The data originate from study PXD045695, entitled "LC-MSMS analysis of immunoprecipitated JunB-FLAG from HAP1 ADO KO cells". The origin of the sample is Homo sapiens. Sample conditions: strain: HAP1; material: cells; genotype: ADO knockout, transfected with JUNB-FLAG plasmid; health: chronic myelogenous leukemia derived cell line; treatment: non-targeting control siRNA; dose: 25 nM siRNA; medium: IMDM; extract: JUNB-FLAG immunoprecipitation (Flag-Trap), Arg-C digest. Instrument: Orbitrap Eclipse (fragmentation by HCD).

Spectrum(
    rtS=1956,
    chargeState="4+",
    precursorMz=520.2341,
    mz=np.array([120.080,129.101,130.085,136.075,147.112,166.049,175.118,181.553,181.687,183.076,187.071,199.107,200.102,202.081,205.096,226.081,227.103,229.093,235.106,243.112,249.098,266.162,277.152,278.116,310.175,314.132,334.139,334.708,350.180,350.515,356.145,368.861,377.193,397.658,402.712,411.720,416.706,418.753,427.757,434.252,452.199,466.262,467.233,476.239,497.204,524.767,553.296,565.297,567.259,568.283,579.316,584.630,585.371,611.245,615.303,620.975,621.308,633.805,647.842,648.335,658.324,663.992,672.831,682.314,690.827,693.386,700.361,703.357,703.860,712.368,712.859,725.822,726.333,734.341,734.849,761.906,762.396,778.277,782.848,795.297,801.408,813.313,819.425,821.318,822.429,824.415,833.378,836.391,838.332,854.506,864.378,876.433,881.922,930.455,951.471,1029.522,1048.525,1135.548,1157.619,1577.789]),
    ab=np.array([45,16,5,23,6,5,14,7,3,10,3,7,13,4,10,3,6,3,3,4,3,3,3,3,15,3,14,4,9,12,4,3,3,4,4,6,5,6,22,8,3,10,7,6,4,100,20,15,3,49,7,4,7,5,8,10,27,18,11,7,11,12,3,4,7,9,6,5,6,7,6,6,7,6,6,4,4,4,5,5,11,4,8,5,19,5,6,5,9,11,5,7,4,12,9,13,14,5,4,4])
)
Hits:
1) FGEYNSNMSPEEKMMKR, probability 99%
Mods: none
Elemental formula: C87H136N24O29S3
Theoretical neutral mass: 2076.9067 Da
Cleavages seen: 14 of 16
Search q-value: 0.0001
Taxon: Homo sapiens
Order not fixed by the main ion series: F1-G2, M15-K16
Assignments:
- 524.767: y8^2+
- 568.283: y9^2+
- 120.080: Imm-F
- 136.075: Imm-Y
- 822.429: y6
- 633.805: y10^2+
- 565.297: y4
- 1048.525: y8
- 175.118: y1
- 334.139: b3
- 350.515: y8^3+ iso1
- 205.096: b2
- 350.180: y8^3+
- 693.386: y5
- 951.471: y7
- 434.252: y3
- 467.233: y7-H2O^2+
- 199.107: int(PE-CO)
- 690.827: y11^2+
- 227.103: int(PE)
- 734.849: y12^2+ iso1
- 411.720: y6^2+
- 734.341: y12^2+
- 725.822: y12-NH3^2+
- 476.239: y7^2+
- 864.378: y14-NH3^2+
- 782.848: y13-NH3^2+
- 611.245: b5
- 795.297: b7-NH3
- 1135.548: y9
- 682.314: y11-NH3^2+
- 356.145: int(PEE)
- 202.081: int(NS)
- 497.204: b4
- 402.712: y6-H2O^2+
- 314.132: int(SPE)
- 187.071: int(GE)